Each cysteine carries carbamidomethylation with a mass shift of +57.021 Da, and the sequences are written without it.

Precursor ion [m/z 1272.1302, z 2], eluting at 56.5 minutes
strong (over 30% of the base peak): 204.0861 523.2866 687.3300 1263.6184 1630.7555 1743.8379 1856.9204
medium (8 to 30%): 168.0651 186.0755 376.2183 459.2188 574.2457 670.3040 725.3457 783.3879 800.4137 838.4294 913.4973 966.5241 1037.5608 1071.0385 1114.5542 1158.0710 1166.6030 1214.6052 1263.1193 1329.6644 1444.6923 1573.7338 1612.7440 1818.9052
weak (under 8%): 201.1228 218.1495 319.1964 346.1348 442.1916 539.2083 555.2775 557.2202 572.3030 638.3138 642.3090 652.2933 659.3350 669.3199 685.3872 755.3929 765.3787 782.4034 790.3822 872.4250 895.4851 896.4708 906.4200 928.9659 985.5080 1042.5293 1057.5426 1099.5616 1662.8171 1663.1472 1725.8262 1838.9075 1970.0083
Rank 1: DISSGNILLGEDYEAKISDFGTAK
Confidence: 0.99
Mods: none
Calculated mass: 2542.2439 Da
Mass error: +0.8 ppm
Residues whose order the peaks leave open: D1-I2, A23-K24
Peak labels:
| m/z | ion |
|---|---|
| 201.1228 | a2 |
| 218.1495 | y2 |
| 319.1964 | y3 |
| 346.1348 | internal SSGN |
| 376.2183 | y4 |
| 442.1916 | b5-H2O |
| 523.2866 | y5 |
| 557.2202 | b6-NH3 |
| 574.2457 | b6 |
| 638.3138 | y6 |
| 659.3350 | a7 |
| 669.3199 | b7-H2O |
| 670.3040 | b7-NH3 |
| 687.3300 | b7 |
| 725.3457 | y7 |
| 782.4034 | b8-H2O |
| 783.3879 | b8-NH3 |
| 800.4137 | b8 |
| 838.4294 | y8 |
| 872.4250 | y16 2+ |
| 895.4851 | b9-H2O |
| 896.4708 | b9-NH3 |
| 913.4973 | b9 |
| 928.9659 | y17 2+ |
| 966.5241 | y9 |
| 985.5080 | y18 2+ |
| 1037.5608 | y10 |
| 1042.5293 | y19 2+ |
| 1071.0385 | y20 2+ |
| 1099.5616 | b11 |
| 1114.5542 | y21 2+ |
| 1158.0710 | y22 2+ |
| 1166.6030 | y11 |
| 1263.1193 | precursor-H2O 2+ |
| 1263.6184 | precursor-NH3 2+ |
| 1329.6644 | y12 |
| 1444.6923 | y13 |
| 1573.7338 | y14 |
| 1612.7440 | y15-H2O |
| 1630.7555 | y15 |
| 1725.8262 | y16-H2O |
| 1743.8379 | y16 |
| 1818.9052 | b17 |
| 1838.9075 | y17-H2O |
| 1856.9204 | y17 |
| 1970.0083 | y18 |

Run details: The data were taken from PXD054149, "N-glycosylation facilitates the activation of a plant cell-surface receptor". organism=Arabidopsis thaliana. Recorded for this sample: material: seedlings, MIK2-HA gel band; genotype: 35S::MIK2-HA overexpression; time: 2 weeks; medium: 1/2 MS plates; extract: anti-HA immunoprecipitation, in-gel trypsin digest. Protease used: trypsin. Data were collected with HCD fragmentation on Orbitrap Fusion Lumos.